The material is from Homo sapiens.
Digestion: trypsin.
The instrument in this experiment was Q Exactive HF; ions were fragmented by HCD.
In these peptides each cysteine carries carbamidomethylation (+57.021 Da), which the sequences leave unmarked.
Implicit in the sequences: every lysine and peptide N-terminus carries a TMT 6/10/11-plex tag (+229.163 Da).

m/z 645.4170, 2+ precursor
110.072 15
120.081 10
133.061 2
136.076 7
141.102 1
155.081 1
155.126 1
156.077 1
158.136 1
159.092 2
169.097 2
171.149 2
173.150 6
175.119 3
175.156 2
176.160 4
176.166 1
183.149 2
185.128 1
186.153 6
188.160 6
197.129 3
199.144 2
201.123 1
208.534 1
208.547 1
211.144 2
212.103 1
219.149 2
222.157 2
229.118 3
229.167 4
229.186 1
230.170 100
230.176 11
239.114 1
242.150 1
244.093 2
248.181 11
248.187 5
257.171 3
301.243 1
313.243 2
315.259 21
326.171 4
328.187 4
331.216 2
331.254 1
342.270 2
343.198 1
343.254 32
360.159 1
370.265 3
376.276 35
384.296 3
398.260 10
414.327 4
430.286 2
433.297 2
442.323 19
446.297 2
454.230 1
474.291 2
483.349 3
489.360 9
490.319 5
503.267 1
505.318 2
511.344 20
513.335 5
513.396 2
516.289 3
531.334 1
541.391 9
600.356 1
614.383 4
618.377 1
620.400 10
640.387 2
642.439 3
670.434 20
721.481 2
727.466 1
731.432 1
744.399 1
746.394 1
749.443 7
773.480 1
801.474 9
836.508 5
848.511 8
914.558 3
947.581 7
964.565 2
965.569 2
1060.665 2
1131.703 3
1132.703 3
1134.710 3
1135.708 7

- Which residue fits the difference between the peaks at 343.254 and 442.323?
  The residue mass of valine (V) is 99.068, which matches the gap of 99.069.

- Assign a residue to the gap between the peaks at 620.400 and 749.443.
  gap=129.043; residue=glutamate (E); residue mass=129.043

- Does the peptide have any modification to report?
  No, nothing to report.

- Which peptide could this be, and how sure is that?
  * IVVEMIK (0.99)

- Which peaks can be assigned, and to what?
  intact tag (230.170), a1 (315.259), int. VVE (328.187), b1 (343.254), int. VEM (360.159), y1 (376.276), a2 (414.327), b2 (442.323), y6^2+ (474.291), y2 (489.360), a3 (513.396), b3 (541.391), y3 (620.400), a4 (642.439), b4 (670.434), y4-18 (731.432), y4 (749.443), a5 (773.480), b5 (801.474), y5 (848.511), b6 (914.558), y6 (947.581)
Probable co-eluting peptide: PALPLDQLQITHK [z=3] - b2 (398.260), b3 (511.344), y2 (513.335), y3 (614.383), b5 (721.481), y4 (727.466), b6 (836.508), b7 (964.565)